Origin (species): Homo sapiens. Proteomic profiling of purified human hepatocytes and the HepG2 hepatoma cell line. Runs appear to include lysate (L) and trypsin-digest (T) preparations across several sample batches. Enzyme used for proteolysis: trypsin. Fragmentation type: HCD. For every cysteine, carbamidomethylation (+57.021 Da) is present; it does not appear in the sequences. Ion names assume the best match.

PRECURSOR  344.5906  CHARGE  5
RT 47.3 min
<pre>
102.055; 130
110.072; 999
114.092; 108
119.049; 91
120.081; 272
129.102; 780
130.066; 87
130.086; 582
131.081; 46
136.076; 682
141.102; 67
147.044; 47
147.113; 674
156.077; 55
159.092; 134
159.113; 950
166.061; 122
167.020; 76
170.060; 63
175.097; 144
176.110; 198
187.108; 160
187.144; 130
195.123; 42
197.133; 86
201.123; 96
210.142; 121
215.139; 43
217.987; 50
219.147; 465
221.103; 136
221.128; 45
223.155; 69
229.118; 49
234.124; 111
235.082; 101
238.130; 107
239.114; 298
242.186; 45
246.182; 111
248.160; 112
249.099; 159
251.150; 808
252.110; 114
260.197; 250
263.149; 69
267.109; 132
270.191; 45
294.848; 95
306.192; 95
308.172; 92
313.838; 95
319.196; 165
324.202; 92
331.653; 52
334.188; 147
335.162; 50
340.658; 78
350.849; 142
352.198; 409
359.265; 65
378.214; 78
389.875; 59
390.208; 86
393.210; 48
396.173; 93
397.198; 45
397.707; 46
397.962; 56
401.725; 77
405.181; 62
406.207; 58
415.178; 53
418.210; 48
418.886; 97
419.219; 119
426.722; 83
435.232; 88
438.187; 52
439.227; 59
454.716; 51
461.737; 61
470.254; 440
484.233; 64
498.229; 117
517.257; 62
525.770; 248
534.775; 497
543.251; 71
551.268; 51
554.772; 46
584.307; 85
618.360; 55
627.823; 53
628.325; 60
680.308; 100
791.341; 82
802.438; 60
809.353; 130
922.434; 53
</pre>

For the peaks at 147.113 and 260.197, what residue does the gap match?
The separation is 113.084, consistent with leucine or isoleucine (L/I) at residue mass 113.084.

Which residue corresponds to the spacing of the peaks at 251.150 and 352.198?
The step is 101.048; threonine (T) has residue mass 101.048 and matches it.

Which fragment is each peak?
{"102.06": "E immonium", "110.07": "H immonium", "129.10": "y1-H2O", "130.09": "y1-NH3", "147.11": "y1", "195.12": "y3^2", "223.16": "a2", "242.19": "y2-H2O", "251.15": "b2", "260.20": "y2", "313.84": "y7^3", "324.20": "a3", "334.19": "b3-H2O", "352.20": "b3", "389.88": "y9^3", "390.21": "y9^3 M+1", "393.21": "y6-NH3^2", "401.73": "y6^2", "418.89": "y10^3", "419.22": "y10^3 M+1", "439.23": "int HTLS", "461.74": "y7-NH3^2", "470.25": "y7^2", "525.77": "y8-H2O^2", "534.78": "y8^2", "543.25": "int QREE", "551.27": "int EHQR", "584.31": "y9^2", "627.82": "y10^2", "628.33": "y10^2 M+1", "802.44": "y6"}

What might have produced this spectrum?
LHTLSVEHQREELK [0.99]

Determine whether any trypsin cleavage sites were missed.
Count: 1. Location: after R10.

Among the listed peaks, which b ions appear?
b2 and b3.

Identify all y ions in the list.
y1, y2, y3, y6, y7, y8, y9 and y10.

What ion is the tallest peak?
At m/z 110.072 the ion is H immonium, which denotes the immonium ion of histidine.